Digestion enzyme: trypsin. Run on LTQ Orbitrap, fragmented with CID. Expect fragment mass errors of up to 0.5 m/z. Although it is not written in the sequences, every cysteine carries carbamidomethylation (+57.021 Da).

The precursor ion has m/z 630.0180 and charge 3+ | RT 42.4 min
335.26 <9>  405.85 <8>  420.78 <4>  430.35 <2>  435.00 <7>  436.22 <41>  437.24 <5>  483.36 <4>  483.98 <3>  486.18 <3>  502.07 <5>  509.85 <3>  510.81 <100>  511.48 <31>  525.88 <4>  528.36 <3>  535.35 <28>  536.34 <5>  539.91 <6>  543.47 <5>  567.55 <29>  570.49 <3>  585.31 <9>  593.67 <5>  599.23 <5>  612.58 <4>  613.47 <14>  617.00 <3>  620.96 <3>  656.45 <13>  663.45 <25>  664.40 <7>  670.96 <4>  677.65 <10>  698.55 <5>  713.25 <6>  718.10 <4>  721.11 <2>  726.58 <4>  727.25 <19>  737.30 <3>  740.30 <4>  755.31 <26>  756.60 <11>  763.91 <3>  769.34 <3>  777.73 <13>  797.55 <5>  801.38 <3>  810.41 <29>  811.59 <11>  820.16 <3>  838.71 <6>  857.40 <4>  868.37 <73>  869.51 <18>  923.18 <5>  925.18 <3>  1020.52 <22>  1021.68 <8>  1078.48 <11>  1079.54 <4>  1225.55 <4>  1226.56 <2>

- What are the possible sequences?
  1. VLKDEGLLPIFQVTCR - 99%

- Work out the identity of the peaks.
  335.26 y2 +CR, 436.22 y3 +T, 535.35 y4 +V, 663.45 y5 +Q, 810.41 y6 +F, 1020.52 y8 +PI, 510.81 y8 2+, 567.55 y9 2+ +L, 838.71 y14 2+, 585.31 b5, 755.31 b7 +GL, 868.37 b8 +L, 435.00 b8 2+, 483.36 b9 2+ +P, 1078.48 b10 +I, 539.91 b10 2+, 613.47 b11 2+ +F, 677.65 b12 2+ +Q, 727.25 b13 2+ +V, 777.73 b14 2+ +T, 437.24 y3 isotope, 536.34 y4 isotope, 664.40 y5 isotope, 811.59 y6 isotope, 869.51 b8 isotope, 1021.68 y8 isotope, 1079.54 b10 isotope

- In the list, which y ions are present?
  y2, y3, y4, y5, y6, y8, y9 and y14.

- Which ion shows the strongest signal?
  For m/z 510.81, the assignment is y8 2+: the last 8 residues (PIFQVTCR), charge 2+.

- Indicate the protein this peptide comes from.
  Methylenetetrahydrofolate reductase (yitJ, A0A1F2PCV5, Acetobacterium wieringae), residues 64 to 79.

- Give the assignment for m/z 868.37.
  m/z 868.37 is assigned as b8, that is, the first 8 residues (VLKDEGLL), charge 1+.